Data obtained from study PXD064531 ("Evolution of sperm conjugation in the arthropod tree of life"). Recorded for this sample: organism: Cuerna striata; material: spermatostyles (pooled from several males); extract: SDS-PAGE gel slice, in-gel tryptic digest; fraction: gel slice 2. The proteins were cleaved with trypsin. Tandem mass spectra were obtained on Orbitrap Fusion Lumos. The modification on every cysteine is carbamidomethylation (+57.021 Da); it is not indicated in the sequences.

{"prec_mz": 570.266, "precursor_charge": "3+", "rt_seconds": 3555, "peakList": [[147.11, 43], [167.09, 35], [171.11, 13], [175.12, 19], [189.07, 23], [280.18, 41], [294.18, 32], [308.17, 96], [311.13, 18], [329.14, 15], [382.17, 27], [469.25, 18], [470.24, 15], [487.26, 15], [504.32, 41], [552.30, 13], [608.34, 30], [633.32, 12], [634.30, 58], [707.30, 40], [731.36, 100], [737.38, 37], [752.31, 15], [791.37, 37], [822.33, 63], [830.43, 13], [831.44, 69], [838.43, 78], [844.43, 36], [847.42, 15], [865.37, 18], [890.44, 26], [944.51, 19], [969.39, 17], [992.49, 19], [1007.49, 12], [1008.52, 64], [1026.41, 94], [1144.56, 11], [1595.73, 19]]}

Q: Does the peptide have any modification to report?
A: Yes, the peptide carries acetylation on the N-terminus.

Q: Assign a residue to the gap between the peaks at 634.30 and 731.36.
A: The match is proline (P): gap 97.06, residue mass 97.05.

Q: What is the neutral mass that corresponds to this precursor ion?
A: Taking the proton mass 1.00728 off the m/z and then multiplying by 3 gives 1707.776 Da.

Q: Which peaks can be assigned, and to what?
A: y1 +K 147.11 | y5 634.30 | y6 +P 731.36 | y7 +L 844.43 | y8 +Y 1007.49 | y9 +H 1144.56 | y13 1595.73 | y4-H2O 487.26

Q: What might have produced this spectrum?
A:
  (+42.01)-ASSNYHYLPEETQK: high

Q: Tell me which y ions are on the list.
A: y1, y5, y6, y7, y8, y9 and y13.

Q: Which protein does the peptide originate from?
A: Fructose-bisphosphate aldolase (g.28722, A0A1B6FL84, Cuerna arida), residues 2 to 15.

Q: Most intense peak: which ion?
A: The peak at m/z 731.36 is assigned to y6, which represents the last 6 residues (PEETQK), charge 1+.

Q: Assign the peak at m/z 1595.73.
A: Ion: y13. m/z: 1595.73. Corresponds to the last 13 residues (SSNYHYLPEETQK), charge 1+.